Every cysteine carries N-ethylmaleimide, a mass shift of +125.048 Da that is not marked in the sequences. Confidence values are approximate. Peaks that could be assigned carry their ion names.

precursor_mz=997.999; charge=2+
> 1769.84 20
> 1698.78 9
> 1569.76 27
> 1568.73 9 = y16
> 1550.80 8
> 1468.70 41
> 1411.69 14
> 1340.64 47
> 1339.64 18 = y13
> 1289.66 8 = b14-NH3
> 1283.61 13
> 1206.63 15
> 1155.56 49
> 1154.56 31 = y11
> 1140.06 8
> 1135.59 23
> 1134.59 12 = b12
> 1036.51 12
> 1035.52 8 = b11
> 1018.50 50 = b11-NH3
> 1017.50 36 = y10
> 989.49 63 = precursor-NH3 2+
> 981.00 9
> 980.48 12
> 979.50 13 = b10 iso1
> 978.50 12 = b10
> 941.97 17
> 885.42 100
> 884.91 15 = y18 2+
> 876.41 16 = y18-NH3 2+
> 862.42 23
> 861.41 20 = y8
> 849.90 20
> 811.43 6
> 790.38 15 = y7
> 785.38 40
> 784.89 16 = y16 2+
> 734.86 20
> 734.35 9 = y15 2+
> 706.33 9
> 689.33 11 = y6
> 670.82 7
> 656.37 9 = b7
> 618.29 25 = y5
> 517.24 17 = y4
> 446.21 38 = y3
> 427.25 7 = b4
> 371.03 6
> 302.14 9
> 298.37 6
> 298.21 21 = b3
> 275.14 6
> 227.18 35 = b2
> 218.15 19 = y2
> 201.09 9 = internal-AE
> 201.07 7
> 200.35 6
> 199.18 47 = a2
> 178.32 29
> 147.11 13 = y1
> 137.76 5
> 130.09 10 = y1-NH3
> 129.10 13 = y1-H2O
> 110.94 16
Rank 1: IIAETGAGQHGVATATACAK
How sure: 0.99
Explained intensity: 49%
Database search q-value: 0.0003
Measured neutral mass: 1993.983 Da
Order not fixed by the main ion series: G6-A7, G8-Q9

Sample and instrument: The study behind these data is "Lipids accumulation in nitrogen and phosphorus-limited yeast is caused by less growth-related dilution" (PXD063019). The study covers Yarrowia lipolytica and Rhodotorula toruloides. Sample details: strain: IFO0880; material: cells; method: label-free data-dependent acquisition, Orbitrap Fusion Lumos. The proteins underwent trypsin digestion. Precursors were fragmented using HCD.